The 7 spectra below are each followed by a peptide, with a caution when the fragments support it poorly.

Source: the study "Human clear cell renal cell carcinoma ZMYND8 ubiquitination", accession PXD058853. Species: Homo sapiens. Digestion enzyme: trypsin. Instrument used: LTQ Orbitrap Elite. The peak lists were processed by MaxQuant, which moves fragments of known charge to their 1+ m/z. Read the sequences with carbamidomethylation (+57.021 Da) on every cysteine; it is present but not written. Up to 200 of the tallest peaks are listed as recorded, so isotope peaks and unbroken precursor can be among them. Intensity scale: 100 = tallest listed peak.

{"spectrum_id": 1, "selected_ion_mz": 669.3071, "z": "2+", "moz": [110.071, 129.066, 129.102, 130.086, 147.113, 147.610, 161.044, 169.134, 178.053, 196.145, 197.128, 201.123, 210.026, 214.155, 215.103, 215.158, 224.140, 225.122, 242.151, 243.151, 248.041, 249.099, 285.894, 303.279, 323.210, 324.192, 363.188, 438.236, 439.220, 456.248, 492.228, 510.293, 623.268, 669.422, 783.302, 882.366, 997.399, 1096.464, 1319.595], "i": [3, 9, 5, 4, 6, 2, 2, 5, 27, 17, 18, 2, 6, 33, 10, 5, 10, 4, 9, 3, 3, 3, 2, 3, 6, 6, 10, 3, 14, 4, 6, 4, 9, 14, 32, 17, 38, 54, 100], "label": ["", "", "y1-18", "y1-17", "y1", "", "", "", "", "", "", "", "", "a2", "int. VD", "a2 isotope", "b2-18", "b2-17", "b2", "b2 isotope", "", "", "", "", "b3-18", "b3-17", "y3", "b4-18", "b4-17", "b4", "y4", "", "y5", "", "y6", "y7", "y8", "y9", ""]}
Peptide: QIVDVCMESEK (99%)
Modifications: only the fixed ones
Molecular formula: C54H92N14O21S2
Precursor error: -0.5 ppm
Matched intensity: 56%
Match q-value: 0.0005
From protein: Probable ATP-dependent RNA helicase DDX17 (DDX17, Q92841)
Position in protein: 392-402

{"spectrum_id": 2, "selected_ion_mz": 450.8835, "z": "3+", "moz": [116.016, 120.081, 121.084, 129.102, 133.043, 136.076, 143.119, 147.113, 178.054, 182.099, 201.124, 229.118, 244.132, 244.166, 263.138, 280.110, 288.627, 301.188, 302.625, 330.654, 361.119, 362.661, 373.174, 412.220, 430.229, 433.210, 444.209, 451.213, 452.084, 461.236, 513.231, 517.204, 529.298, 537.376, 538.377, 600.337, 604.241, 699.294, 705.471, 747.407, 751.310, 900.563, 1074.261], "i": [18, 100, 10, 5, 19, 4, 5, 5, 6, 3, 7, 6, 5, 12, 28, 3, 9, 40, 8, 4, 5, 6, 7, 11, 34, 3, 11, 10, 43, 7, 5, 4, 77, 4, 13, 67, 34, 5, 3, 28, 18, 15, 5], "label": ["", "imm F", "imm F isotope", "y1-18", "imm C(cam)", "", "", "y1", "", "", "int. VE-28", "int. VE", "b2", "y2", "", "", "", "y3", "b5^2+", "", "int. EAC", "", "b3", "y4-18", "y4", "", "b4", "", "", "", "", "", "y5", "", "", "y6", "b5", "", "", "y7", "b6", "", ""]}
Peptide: DKEACFAVEGPK (99%)
Modifications: only the fixed ones
Molecular formula: C58H91N15O20S
Precursor error: +0.1 ppm
Matched intensity: 71%
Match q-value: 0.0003
From protein: Albumin (ALB, P02769)
Position in protein: 586-597

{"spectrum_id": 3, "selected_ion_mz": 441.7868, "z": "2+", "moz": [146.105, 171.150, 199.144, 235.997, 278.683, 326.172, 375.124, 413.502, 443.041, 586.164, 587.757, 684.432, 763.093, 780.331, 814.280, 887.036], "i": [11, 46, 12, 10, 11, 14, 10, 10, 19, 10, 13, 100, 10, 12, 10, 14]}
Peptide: no confident match

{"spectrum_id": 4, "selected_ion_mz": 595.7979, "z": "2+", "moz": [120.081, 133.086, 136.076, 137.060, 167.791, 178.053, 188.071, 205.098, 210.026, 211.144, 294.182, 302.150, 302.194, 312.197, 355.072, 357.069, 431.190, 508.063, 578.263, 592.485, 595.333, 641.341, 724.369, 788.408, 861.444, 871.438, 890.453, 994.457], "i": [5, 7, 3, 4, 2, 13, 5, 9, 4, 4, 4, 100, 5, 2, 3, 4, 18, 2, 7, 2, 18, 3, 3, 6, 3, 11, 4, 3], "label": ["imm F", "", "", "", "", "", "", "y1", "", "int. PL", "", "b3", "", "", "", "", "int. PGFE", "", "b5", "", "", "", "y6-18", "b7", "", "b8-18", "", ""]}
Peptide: FPGFEPLTPW (70%)

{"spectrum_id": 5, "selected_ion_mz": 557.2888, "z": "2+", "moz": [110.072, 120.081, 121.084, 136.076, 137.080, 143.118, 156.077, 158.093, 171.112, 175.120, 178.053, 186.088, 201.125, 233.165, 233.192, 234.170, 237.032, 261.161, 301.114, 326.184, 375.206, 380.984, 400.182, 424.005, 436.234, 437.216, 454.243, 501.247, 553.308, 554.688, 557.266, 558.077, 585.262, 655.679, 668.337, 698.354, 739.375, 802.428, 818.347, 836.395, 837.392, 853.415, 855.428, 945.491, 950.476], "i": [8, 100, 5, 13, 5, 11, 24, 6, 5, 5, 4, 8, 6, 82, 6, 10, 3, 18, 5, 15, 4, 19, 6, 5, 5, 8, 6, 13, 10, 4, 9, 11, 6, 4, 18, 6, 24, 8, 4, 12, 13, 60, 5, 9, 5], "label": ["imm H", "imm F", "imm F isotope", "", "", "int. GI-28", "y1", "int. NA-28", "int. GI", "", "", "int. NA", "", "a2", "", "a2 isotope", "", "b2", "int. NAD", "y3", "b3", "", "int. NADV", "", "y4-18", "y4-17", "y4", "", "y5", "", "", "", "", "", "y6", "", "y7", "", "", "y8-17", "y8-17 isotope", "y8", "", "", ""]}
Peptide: FLNADVQGIH (99%)
Modifications: none
Molecular formula: C50H76N14O15
Precursor error: +1.4 ppm
Matched intensity: 76%
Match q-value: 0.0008
From protein: OTU domain-containing protein 4 (OTUD4, Q01804)
Position in protein: 300-309

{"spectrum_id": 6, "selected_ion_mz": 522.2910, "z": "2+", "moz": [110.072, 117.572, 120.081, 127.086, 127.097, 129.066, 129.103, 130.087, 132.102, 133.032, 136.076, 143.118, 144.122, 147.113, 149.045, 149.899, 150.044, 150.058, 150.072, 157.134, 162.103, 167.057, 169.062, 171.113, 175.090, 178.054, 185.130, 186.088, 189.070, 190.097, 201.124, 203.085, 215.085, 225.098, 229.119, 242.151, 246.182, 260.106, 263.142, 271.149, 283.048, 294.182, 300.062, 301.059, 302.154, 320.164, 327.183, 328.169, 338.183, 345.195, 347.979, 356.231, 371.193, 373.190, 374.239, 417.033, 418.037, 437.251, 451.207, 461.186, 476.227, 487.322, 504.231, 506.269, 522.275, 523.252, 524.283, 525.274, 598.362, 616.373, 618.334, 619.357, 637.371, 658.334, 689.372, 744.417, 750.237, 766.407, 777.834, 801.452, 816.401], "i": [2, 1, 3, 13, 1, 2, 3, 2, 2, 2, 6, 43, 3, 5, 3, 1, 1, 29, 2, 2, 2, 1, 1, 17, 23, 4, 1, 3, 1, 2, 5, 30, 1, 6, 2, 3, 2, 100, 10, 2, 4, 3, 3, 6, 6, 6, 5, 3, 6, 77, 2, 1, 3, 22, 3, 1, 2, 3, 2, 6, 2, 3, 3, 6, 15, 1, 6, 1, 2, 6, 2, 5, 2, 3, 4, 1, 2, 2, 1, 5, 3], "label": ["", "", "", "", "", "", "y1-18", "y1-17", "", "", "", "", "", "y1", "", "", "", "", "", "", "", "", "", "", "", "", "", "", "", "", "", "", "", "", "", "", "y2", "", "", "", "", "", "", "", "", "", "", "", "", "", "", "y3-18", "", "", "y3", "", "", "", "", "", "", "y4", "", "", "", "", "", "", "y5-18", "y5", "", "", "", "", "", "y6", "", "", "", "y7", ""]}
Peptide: LEGQEIQVK (90%)
Modifications: none
Molecular formula: C45H78N12O16
Precursor error: +1.5 ppm
Matched intensity: 6%
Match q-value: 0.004
From protein: Zinc finger CCHC domain-containing protein 8 (ZCCHC8, Q6NZY4)
Position in protein: 213-221

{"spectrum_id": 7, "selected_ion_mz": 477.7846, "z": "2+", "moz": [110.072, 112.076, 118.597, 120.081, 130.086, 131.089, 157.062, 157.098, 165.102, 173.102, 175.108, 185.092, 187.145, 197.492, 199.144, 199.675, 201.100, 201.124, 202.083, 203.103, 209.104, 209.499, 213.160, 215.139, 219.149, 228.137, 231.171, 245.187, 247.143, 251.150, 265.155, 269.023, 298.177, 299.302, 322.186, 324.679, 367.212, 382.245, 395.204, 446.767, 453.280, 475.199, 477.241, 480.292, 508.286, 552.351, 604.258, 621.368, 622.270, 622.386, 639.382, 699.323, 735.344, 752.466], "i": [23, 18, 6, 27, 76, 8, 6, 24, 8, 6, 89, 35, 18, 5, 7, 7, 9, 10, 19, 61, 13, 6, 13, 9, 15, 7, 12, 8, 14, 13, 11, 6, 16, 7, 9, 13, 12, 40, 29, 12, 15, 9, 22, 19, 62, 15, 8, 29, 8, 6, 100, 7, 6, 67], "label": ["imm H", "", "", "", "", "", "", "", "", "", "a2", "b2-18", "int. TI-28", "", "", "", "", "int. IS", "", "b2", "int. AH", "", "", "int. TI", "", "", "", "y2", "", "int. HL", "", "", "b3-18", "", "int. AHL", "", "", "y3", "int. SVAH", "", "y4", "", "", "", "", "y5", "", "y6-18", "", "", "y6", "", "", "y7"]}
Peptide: TTISVAHLL (99%)
Modifications: none
Molecular formula: C43H75N11O13
Precursor error: +0.1 ppm
Matched intensity: 55%
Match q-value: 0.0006
From protein: Protein FAM98A (FAM98A, Q8NCA5)
Position in protein: 261-269